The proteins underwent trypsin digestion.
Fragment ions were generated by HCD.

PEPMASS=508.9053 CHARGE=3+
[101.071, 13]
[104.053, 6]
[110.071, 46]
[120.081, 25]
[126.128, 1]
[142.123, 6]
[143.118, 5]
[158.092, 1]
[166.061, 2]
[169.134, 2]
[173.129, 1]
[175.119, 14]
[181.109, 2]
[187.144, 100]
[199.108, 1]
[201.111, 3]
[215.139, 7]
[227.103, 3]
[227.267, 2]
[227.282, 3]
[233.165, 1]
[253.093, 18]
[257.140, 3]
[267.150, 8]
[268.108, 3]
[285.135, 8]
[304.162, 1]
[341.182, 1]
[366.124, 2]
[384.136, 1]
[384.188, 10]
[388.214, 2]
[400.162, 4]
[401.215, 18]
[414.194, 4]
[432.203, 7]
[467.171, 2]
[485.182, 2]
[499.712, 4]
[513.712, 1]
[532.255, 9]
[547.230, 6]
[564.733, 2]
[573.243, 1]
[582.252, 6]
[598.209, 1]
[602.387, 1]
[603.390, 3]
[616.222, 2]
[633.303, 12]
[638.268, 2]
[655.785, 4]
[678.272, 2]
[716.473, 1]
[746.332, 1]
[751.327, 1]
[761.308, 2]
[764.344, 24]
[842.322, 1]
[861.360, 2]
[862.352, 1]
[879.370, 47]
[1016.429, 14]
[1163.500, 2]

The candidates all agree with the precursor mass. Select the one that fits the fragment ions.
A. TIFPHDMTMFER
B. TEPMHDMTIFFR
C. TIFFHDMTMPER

Result: C, TIFFHDMTMPER.

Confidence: 99%
Ions assigned: 187.14 (a2) | 879.37 (y7) | 110.07 (immonium H) | 120.08 (immonium F) | 764.34 (y6) | 253.09 (internal-HD) | 401.22 (y3) | 175.12 (y1) | 1016.43 (y8) | 633.30 (y5) | 384.19 (y3-NH3) | 532.26 (y4) | 285.14 (internal-FH) | 215.14 (b2) | 432.20 (internal-FFH) | 547.23 (internal-FFHD) | 582.25 (y9(2+)) | 104.05 (immonium M) | 499.71 (y8-H2O(2+)) | 400.16 (internal-FHD) | 655.79 (y10(2+)) | 257.14 (internal-FH-CO) | 201.11 (y3(2+)) | 227.10 (internal-PE) | 1163.50 (y9) | 861.36 (y7-H2O) | 485.18 (internal-HDMT) | 304.16 (y2) | 384.14 (internal-HDM) | 158.09 (y1-NH3) | 573.24 (y9-H2O(2+)) | 199.11 (internal-PE-CO) | 746.33 (y6-H2O)